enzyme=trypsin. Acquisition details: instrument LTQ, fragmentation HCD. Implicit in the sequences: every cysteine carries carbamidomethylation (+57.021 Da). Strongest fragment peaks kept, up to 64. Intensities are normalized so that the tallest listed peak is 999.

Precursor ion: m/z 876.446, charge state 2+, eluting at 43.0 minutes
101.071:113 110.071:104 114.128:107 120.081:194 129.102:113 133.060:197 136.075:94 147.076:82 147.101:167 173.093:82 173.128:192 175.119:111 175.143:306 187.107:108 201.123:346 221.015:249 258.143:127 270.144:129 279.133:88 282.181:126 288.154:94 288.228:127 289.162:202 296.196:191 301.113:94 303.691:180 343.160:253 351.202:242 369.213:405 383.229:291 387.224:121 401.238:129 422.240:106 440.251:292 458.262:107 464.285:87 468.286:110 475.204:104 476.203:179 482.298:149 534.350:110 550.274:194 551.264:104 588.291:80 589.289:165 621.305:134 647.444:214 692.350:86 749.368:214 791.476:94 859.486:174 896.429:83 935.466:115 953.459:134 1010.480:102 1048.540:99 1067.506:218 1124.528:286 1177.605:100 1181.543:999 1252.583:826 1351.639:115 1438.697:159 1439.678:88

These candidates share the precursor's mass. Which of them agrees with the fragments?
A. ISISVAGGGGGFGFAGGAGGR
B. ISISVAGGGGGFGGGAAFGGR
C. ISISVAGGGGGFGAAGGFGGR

Answer: C

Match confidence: very strong, 99%
Interpreted peaks:
  120.081 F immonium
  173.128 a2
  175.119 y1
  187.107 int(SV)
  201.123 b2
  258.143 int(SVA)
  270.144 int(SIS-H2O)
  288.154 int(SIS)
  289.162 y3
  296.196 b3-H2O
  383.229 b4-H2O
  387.224 int(SISV)
  401.238 b4
  482.298 b5-H2O
  550.274 y6
  621.305 y7
  692.350 y8
  749.368 y9
  896.429 y10
  953.459 y11
  1010.480 y12
  1067.506 y13
  1124.528 y14
  1181.543 y15
  1252.583 y16
  1351.639 y17
  1438.697 y18